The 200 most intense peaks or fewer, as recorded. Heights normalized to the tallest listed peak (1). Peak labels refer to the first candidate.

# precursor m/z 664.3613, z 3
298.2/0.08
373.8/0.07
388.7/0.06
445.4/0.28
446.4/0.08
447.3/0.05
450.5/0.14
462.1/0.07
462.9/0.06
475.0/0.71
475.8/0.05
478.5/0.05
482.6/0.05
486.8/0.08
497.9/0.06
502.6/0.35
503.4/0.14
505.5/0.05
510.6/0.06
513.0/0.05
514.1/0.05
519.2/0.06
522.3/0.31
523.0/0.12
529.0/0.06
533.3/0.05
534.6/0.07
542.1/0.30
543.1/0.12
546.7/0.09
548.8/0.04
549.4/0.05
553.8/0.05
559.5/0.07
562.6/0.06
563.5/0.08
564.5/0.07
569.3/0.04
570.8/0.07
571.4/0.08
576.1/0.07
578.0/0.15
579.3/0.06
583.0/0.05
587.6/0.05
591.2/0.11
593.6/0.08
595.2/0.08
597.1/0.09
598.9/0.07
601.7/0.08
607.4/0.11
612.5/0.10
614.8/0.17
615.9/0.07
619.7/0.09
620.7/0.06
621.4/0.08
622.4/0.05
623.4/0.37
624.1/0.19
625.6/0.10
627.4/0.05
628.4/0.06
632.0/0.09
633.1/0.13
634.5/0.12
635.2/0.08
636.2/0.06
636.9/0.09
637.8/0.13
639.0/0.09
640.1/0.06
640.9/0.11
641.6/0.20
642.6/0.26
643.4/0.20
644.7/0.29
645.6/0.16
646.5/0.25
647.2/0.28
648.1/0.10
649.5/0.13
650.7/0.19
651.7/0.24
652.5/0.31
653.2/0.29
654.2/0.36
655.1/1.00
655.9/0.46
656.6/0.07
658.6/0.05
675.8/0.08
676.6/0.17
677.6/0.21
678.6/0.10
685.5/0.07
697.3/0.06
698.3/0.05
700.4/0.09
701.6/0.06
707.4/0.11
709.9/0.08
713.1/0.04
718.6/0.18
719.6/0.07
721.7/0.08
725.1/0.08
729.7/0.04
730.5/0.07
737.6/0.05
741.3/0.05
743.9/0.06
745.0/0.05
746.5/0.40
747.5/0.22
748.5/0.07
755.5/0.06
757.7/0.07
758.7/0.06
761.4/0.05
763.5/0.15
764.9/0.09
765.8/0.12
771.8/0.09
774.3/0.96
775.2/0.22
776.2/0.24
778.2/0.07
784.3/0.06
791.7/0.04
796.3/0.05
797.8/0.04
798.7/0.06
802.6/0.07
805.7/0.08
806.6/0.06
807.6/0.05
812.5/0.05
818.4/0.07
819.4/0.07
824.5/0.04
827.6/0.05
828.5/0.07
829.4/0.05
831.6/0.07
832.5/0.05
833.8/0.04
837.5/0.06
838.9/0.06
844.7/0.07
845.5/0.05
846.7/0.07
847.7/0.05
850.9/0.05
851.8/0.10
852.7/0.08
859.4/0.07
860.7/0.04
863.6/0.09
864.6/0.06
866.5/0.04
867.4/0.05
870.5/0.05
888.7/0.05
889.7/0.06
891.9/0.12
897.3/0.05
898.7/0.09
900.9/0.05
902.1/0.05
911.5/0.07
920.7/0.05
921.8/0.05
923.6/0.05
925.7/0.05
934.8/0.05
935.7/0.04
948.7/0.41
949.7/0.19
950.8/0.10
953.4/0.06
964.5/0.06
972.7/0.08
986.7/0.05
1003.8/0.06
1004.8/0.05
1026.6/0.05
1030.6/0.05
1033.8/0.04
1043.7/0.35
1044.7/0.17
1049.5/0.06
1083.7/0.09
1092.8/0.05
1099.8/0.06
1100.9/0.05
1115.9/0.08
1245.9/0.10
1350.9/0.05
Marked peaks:
| m/z | ion |
|---|---|
| 445.4 | y4+ |
| 446.4 | y4+ M+1 |
| 450.5 | b4+ |
| 475.0 | y9++ |
| 486.8 | b9++ |
| 522.3 | b10++ |
| 619.7 | b12++ |
| 623.4 | y12++ |
| 641.6 | y6+ |
| 746.5 | b7+ |
| 747.5 | b7+ M+1 |
| 771.8 | y15++ |
| 774.3 | b15++ |
| 851.8 | y8+ |
| 948.7 | y9+ |
| 949.7 | y9+ M+1 |
| 972.7 | b9+ |
| 1043.7 | b10+ |
| 1044.7 | b10+ M+1 |
| 1245.9 | y12+ |
| 1350.9 | b13+ |
Candidate sequences: {"HALQPQAPEAPPLPVPSNK": "99%"}
PTMs: none
Molecular formula: C90H143N25O26
Share of listed intensity explained: 24%
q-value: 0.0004
Neutral mass: 1990.062 Da
Residues the ladder does not order: H1-Q4, P5-A7, P8-E9, P14-V15, P16-K19

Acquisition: The sample was prepared from Selaginella moellendorffii. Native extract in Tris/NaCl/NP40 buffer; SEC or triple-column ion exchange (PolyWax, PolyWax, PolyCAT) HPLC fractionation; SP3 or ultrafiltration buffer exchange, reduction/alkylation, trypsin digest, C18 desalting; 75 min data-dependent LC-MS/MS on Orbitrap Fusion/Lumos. Conditions of this sample: run type: fraction series; material: green tissue; extract: native protein extract, size exclusion chromatography; fraction: SEC fraction 05. The peptides result from digestion with trypsin. What were the spectra measured on? Orbitrap Fusion Lumos. Expect fragment mass errors of up to 0.5 m/z.